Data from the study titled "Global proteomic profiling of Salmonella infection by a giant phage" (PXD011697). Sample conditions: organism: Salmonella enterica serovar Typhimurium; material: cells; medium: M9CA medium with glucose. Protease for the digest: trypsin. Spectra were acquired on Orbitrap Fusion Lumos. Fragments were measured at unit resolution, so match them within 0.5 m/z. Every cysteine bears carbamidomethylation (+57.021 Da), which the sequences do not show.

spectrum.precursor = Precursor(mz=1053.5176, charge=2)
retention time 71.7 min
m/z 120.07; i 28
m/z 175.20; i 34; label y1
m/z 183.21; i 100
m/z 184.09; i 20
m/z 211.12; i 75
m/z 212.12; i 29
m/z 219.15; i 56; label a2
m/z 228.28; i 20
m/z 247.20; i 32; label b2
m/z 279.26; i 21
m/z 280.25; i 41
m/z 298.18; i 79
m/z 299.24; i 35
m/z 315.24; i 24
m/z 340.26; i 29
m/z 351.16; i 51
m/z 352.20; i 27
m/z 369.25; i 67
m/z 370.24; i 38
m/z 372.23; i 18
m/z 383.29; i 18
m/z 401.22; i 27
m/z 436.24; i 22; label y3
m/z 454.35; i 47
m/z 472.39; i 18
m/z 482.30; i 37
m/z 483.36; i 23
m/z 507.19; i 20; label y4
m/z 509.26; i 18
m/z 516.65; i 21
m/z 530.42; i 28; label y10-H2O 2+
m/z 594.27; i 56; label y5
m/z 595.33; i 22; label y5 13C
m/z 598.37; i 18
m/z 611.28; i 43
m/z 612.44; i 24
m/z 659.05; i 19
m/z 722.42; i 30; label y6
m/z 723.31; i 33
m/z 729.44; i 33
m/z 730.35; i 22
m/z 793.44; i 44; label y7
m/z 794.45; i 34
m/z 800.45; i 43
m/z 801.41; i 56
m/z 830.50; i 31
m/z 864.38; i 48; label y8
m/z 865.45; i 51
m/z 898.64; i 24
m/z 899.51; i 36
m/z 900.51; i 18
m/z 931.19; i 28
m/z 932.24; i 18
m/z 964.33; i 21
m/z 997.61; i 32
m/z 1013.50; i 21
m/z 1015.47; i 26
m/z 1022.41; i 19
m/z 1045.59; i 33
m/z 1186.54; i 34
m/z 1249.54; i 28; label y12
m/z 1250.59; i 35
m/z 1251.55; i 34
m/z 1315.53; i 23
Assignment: FVPLSALEGDNVAAQSANM[Oxidation]R
How sure: fairly high
Modifications: oxidation on M19; Molecular formula: C89H144N26O31S; Monoisotopic mass: 2105.0212 Da; Mass error: -0.2 ppm; Matched intensity: 20%; Cleavages seen: 9 of 19; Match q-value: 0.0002; Neutral mass: 2105.021 Da; Stretches of unproven order: F1-V2, P3-E8, G9-V12, N18-M19